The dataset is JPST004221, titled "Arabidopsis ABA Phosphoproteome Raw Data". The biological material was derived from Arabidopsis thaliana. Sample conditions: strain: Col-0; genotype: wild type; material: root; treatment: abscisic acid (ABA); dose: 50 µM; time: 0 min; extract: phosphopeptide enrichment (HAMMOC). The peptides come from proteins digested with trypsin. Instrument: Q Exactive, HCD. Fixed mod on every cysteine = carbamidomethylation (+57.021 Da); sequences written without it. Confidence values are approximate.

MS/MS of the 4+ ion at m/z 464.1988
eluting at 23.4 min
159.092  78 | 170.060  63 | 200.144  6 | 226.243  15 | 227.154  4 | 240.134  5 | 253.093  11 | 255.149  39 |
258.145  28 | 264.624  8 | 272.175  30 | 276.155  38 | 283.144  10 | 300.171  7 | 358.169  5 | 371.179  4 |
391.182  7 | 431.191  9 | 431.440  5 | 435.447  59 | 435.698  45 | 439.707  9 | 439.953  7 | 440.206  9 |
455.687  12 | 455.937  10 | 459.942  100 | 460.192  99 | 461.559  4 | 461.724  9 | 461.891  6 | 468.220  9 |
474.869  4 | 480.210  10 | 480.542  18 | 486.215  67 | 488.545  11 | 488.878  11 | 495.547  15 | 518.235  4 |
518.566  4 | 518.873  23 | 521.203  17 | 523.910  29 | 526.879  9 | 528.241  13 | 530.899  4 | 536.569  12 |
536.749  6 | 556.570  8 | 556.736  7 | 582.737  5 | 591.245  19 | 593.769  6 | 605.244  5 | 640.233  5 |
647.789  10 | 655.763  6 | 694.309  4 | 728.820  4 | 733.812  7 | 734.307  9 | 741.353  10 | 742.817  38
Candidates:
1. WLS(ph)SNNHGHGGVHDEK (prob. 75%)
2. WLSS(ph)NNHGHGGVHDEK (prob. 25%)
Same sequence; the site is what is uncertain.
Measured neutral mass: 1852.766 Da
Annotation, taking the likeliest candidate: 459.942 (precursor-NH3++++); 460.192 (precursor-NH3++++ M+1); 159.092 (imm W); 276.155 (y2); 272.175 (a2); 258.145 (y2-H2O); 518.873 (y14+++); 528.241 (y4); 741.353 (y7); 431.191 (y8-NH3++); 526.879 (b14+++); 440.206 (y8++ M+1); 439.707 (y8++); 468.220 (y9++); 556.570 (y15+++); 264.624 (y4++); 391.182 (y3); 300.171 (b2); 536.749 (y10++); 593.769 (y11++); 358.169 (y10+++); 694.309 (y13++); 371.179 (y7++); 728.820 (y14-H3PO4++)